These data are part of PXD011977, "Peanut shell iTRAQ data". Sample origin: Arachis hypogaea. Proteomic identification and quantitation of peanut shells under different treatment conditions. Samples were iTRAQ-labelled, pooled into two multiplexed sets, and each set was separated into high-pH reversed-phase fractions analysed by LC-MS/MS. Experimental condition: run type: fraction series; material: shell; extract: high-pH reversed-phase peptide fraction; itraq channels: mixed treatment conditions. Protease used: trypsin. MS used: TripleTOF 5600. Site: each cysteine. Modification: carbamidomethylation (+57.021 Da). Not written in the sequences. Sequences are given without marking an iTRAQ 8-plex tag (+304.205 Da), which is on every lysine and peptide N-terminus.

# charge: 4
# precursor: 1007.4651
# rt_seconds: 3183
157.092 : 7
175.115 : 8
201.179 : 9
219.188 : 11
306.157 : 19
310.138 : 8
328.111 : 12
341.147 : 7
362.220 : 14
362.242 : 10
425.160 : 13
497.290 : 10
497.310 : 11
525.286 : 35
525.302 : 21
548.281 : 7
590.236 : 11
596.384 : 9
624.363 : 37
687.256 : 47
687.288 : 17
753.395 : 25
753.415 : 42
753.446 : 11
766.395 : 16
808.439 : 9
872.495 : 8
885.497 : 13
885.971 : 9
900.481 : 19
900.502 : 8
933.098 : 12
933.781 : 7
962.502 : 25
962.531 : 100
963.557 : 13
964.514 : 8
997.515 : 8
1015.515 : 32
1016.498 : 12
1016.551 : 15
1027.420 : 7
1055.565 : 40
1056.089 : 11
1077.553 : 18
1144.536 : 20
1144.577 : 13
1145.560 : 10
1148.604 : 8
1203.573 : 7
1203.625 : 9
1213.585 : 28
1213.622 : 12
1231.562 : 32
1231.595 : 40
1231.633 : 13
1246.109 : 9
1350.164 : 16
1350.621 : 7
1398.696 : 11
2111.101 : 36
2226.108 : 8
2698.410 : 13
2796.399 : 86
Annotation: y2 +MR at 306.157; y4 +LE at 548.281; y6 +AF at 766.395; y8 +PV at 962.502; y9 +D at 1077.553; y12++ +PYK at 885.497; y15++ +PEN at 1055.565; y20++ at 1350.164; y21 +P at 2796.399; y21++ at 1398.696; b1 +G at 362.242; b2 +Y at 525.302; b3 +V at 624.363; b4 +E at 753.415; b5 +F at 900.481; b6 +D at 1015.515; b7 +E at 1144.536; b8 +S at 1231.562; b6-H2O at 997.515; b8-H2O at 1213.585; a2 at 497.310; a3 at 596.384; a5 at 872.495; internal PEN at 341.147
Candidate sequences:
- GYVEFDESPPDDFDPENPYKDPVAFLEMR: 0.99
Precursor error: -20.3 ppm | Bond coverage: 16 of 28 | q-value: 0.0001